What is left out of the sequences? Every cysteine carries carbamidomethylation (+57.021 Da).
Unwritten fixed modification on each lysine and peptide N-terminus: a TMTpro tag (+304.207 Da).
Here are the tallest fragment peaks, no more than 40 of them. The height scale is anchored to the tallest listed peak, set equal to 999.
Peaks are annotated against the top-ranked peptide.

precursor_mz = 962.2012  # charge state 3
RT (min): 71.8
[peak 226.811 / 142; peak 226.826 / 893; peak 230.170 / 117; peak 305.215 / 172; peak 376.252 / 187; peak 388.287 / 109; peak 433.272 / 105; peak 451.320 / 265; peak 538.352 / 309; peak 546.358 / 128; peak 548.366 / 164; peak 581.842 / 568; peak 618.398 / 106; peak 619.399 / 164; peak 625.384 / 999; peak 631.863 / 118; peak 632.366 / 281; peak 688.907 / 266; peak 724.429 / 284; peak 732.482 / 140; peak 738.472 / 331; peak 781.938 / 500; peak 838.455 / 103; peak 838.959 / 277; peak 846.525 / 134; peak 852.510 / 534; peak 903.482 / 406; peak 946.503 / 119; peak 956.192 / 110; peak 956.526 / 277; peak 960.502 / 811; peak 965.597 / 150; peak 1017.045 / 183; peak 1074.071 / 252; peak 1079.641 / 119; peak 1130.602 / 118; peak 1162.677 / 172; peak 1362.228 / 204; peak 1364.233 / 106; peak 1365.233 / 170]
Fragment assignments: 451.32 -> y1 +K, 538.35 -> y2 +S, 625.38 -> y3 +S, 738.47 -> y4 +I, 852.51 -> y5 +N, 965.60 -> y6 +L, 1079.64 -> y7 +N, 1162.68 -> b4, 581.84 -> b4++, 632.37 -> b5++ +T, 688.91 -> b6++ +I, 724.43 -> b7++ +A, 781.94 -> b8++ +D, 838.96 -> b9++ +N, 903.48 -> b10++ +E, 960.50 -> b11++ +N, 1017.05 -> b12++ +L, 1074.07 -> b13++ +N, 1130.60 -> b14++ +I, 956.19 -> parent-H2O+++, 956.53 -> parent-NH3+++, 305.22 -> whole tag
Leading candidate: YKFDTIADNENLNISSK, high, 99%
Modifications: only the fixed ones
Calculated mass: 2883.5800 Da
Precursor error: +0.6 ppm
Intensity explained: 70%
Backbone bonds with an ion: 13 of 16
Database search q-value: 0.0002
Observed mass: 2883.582 Da
Order not shown by the fragments: Y1-D4

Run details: Peptides were generated by digestion with trypsin. For these measurements the instrument was Orbitrap Fusion Lumos.